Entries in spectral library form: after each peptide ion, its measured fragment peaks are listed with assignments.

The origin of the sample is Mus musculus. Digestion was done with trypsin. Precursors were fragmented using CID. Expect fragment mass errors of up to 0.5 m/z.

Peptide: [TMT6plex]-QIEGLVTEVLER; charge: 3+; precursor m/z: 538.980
175.1 69 y1
230.1 65
304.1 301 y2
305.1 55
343.2 46
373.9 185 y6(2+)
376.2 97
381.2 30
382.1 32
383.0 30
385.7 179
392.0 47
414.1 31
417.2 159 y3
418.1 46 y3 isotope
423.1 75
423.8 75
426.1 63
435.4 693 b6(2+)
445.4 51
451.8 56
457.3 67
465.8 50
466.7 31
467.9 34
469.8 62
474.0 999
474.7 91
476.5 113
477.2 134
478.4 37
486.0 325 b7(2+)
490.7 29
493.0 40
494.9 31
495.6 34
501.5 38
504.0 32
507.2 314
508.7 48
509.5 45
510.4 31
511.2 88
515.3 91
516.1 206 y4
517.1 80 y4 isotope
518.6 44
519.2 31
521.1 302
522.2 95
522.9 33
524.3 34
525.4 176
526.7 110
527.5 35
528.2 110
529.3 55
530.6 414
533.1 662 precursor-H2O(3+)
548.4 40
549.1 46
550.5 104 b8(2+)
556.3 191
563.1 31
563.8 43
568.5 57
571.5 51
584.5 45
595.3 28
597.4 33
598.2 29
600.0 506 b9(2+) or b3
613.9 83
620.9 151
623.2 136
624.6 28
626.0 42
628.5 53
629.3 31
630.3 55
632.4 33
633.7 66
637.2 194
645.1 120 y5
646.0 80
652.8 40
656.5 891 b10(2+)
657.9 49
677.4 48
721.1 213 b11(2+)
746.2 215 y6
747.1 141
770.1 183 b5
771.2 84 b5 isotope
845.3 38 y7
846.1 33
869.2 81 b6
870.1 46 b6 isotope
946.3 32
947.3 157
Probability correct: 0.99

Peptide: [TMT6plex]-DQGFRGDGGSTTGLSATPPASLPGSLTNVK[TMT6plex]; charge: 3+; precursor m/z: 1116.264
345.2 40 b1
376.4 43 y1
438.3 22
448.4 24
466.4 28
475.3 27 y2
503.3 105 b7(2+)
504.0 36
522.8 55
589.5 43
690.4 67 y4
733.5 35
746.7 39
755.3 408 y13(2+)
756.0 557
790.1 72
797.3 30
803.4 26 y5
806.1 33
824.5 45
833.6 162 b15(2+)
855.3 20
860.1 52
869.2 211 b16(2+)
890.7 25
897.6 236
901.8 31
905.7 87
910.8 254 b17-H2O(2+) or b17-NH3(2+)
919.7 999 b17(2+)
946.2 50
947.5 38
959.1 56
968.1 45 b18(2+)
1005.4 179 b7
1006.4 69 b7 isotope
1038.2 25
1043.4 47
1044.6 602 y8
1045.8 305 y8 isotope
1052.2 129 b20(2+)
1063.4 35
1064.2 21
1081.1 23
1086.2 24
1087.0 74
1095.3 104 b21(2+)
1096.2 164
1098.3 20
1099.2 25
1101.8 126
1104.6 72
1107.7 27
1134.5 31
1138.6 43
1143.5 221
1152.4 403 b22(2+)
1157.5 73
1158.7 38
1162.9 37
1172.1 83 y23(2+)
1228.9 18
1229.7 20
1244.7 57 y10
1245.7 55 y10 isotope
1273.0 22
1316.5 30
1329.6 51
1412.8 76 y12
1413.7 53 y12 isotope
1437.3 37
1438.3 20
1486.5 76
1487.3 19
1491.9 23
1493.5 95
1494.6 24
1502.4 184
1509.8 420 y13
1510.8 348 y13 isotope
1511.8 110
1560.0 28
1578.7 41 b14
1579.7 18 b14 isotope
1595.6 84
1596.6 29
1597.3 28
1610.9 40 y14
1611.9 32 y14 isotope
1736.7 39 b16
1737.7 28 b16 isotope
1769.9 22
1793.7 32
1794.6 29
1819.7 48
1820.7 61
1837.8 229 b17
1838.7 205 b17 isotope
1839.6 55
1840.6 18
Probability correct: 0.99